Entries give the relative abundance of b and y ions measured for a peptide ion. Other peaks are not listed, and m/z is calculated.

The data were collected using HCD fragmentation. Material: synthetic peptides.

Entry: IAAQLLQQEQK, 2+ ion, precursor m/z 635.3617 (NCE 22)
147.113 ... 29 (y1+) / 185.128 ... 67 (b2+) / 256.166 ... 30 (b3+) / 275.171 ... 22 (y2+) / 330.669 ... 1 (y5++) / 384.224 ... 69 (b4+) /
387.211 ... 1 (y6++) / 404.214 ... 23 (y3+) / 443.753 ... 2 (y7++) / 497.308 ... 62 (b5+) / 507.783 ... 29 (y8++) / 532.273 ... 44 (y4+) /
543.301 ... 100 (y9++) / 578.820 ... 18 (y10++) / 610.392 ... 32 (b6+) / 660.331 ... 65 (y5+) / 738.451 ... 13 (b7+) / 773.415 ... 76 (y6+) /
866.509 ... 7 (b8+) / 886.499 ... 50 (y7+) / 995.552 ... 7 (b9+) / 1014.558 ... 19 (y8+) / 1085.595 ... 30 (y9+) / 1123.611 ... 11 (b10+) /
1156.632 ... 9 (y10+)

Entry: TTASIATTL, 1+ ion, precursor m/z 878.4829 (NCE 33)
132.102 ... 2 (y1+) / 203.103 ... 89 (b2+) / 233.150 ... 27 (y2+) / 274.140 ... 41 (b3+) / 334.197 ... 9 (y3+) / 361.172 ... 100 (b4+) /
405.234 ... 3 (y4+) / 474.256 ... 24 (b5+) / 545.293 ... 15 (b6+) / 646.341 ... 4 (b7+)

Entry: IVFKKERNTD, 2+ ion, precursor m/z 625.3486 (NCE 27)
213.160 ... 29 (b2+) / 235.092 ... 1 (y2+) / 360.228 ... 5 (b3+) / 445.738 ... 13 (y7++) / 451.285 ... 2 (b7++) / 488.323 ... 3 (b4+) /
505.237 ... 8 (y4+) / 508.306 ... 8 (b8++) / 519.272 ... 100 (y8++) / 558.830 ... 16 (b9++) / 568.807 ... 28 (y9++) / 634.279 ... 21 (y5+) /
745.461 ... 3 (b6+) / 762.374 ... 40 (y6+) / 890.469 ... 17 (y7+) / 901.562 ... 2 (b7+) / 1037.537 ... 38 (y8+)

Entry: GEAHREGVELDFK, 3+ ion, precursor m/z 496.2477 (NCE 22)
147.113 ... 3 (y1+) / 187.071 ... 6 (b2+) / 258.108 ... 1 (b3+) / 276.138 ... 1 (b5++) / 294.181 ... 48 (y2+) / 340.659 ... 1 (b6++) /
369.170 ... 1 (b7++) / 375.705 ... 1 (y6++) / 395.167 ... 1 (b4+) / 409.208 ... 1 (y3+) / 418.704 ... 3 (b8++) / 468.737 ... 2 (y8++) /
483.225 ... 6 (b9++) / 522.292 ... 1 (y4+) / 539.767 ... 2 (b10++) / 546.788 ... 3 (y9++) / 551.268 ... 1 (b5+) / 597.281 ... 100 (b11++) /
615.317 ... 7 (y10++) / 650.836 ... 18 (y11++) / 651.335 ... 14 (y5+) / 670.815 ... 3 (b12++) / 680.311 ... 1 (b6+) / 737.333 ... 1 (b7+) /
750.403 ... 1 (y6+) / 807.425 ... 1 (y7+) / 836.401 ... 1 (b8+) / 965.444 ... 1 (b9+) / 1193.555 ... 1 (b11+)

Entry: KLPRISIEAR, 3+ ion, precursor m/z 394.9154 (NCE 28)
175.119 ... 2 (y1+) / 242.186 ... 2 (b2+) / 246.156 ... 8 (y2+) / 248.174 ... 1 (b4++) / 375.199 ... 1 (y3+) / 422.754 ... 1 (y7++) /
469.295 ... 1 (b8++) / 471.280 ... 100 (y8++) / 488.283 ... 1 (y4+) / 527.822 ... 35 (y9++) / 575.315 ... 1 (y5+) / 688.399 ... 1 (y6+)

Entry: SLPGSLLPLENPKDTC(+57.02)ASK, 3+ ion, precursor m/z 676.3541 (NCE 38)
147.113 ... 53 (y1+) / 201.123 ... 83 (b2+) / 234.145 ... 18 (y2+) / 355.198 ... 51 (b4+) / 453.721 ... 19 (y8++) / 566.260 ... 25 (y5+) /
631.806 ... 11 (y11++) / 680.332 ... 100 (y12++) / 681.287 ... 24 (y6+) / 736.874 ... 18 (y13++) / 865.443 ... 12 (y16++) / 906.435 ... 64 (y8+) /
1020.478 ... 29 (y9+) / 1359.657 ... 68 (y12+)

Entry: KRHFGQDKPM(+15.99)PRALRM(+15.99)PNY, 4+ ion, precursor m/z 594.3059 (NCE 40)
182.081 ... 100 (y1+) / 211.635 ... 22 (b3++) / 285.169 ... 22 (b4++) / 285.203 ... 31 (b2+) / 296.124 ... 9 (y2+) / 313.680 ... 36 (b5++) /
377.709 ... 21 (b6++) / 393.177 ... 20 (y3+) / 422.262 ... 38 (b3+) / 435.222 ... 80 (b7++) / 498.930 ... 9 (b12+++) / 499.270 ... 68 (b8++) /
547.796 ... 13 (b9++) / 560.303 ... 17 (b14+++) / 567.298 ... 29 (y9++) / 569.331 ... 25 (b4+) / 612.337 ... 48 (b15+++) / 626.352 ... 88 (b5+) /
749.374 ... 16 (y18+++) / 753.389 ... 13 (y12++) / 754.411 ... 25 (b6+) / 839.952 ... 31 (b14++) / 869.438 ... 51 (b7+) / 997.533 ... 10 (b8+)

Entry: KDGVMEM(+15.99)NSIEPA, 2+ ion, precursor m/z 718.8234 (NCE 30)
187.108 ... 100 (y2+) / 244.129 ... 2 (b2+) / 316.150 ... 2 (y3+) / 400.219 ... 3 (b4+) / 504.710 ... 5 (b9++) / 531.260 ... 4 (b5+) /
660.302 ... 4 (b6+) / 807.338 ... 3 (b7+) / 921.380 ... 3 (b8+) / 1008.412 ... 7 (b9+) / 1121.497 ... 8 (b10+) / 1250.539 ... 18 (b11+)

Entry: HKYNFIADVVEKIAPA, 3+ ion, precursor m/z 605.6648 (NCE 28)
187.108 ... 100 (y2+) / 258.145 ... 13 (y3+) / 266.161 ... 5 (b2+) / 345.672 ... 4 (b5++) / 364.221 ... 5 (y7++) / 371.229 ... 3 (y4+) /
402.214 ... 18 (b6++) / 413.755 ... 1 (y8++) / 429.224 ... 5 (b3+) / 437.732 ... 6 (b7++) / 495.246 ... 46 (b8++) / 499.324 ... 6 (y5+) /
543.267 ... 3 (b4+) / 544.780 ... 24 (b9++) / 594.314 ... 5 (b10++) / 628.366 ... 25 (y6+) / 658.835 ... 4 (b11++) / 690.336 ... 10 (b5+) /
722.883 ... 8 (b12++) / 727.435 ... 29 (y7+) / 779.425 ... 14 (b13++) / 803.420 ... 9 (b6+) / 814.943 ... 53 (b14++) / 874.457 ... 5 (b7+) /
941.530 ... 11 (y9+) / 989.484 ... 6 (b8+) / 1012.567 ... 15 (y10+) / 1088.552 ... 5 (b9+) / 1187.621 ... 2 (b10+) / 1316.663 ... 2 (b11+)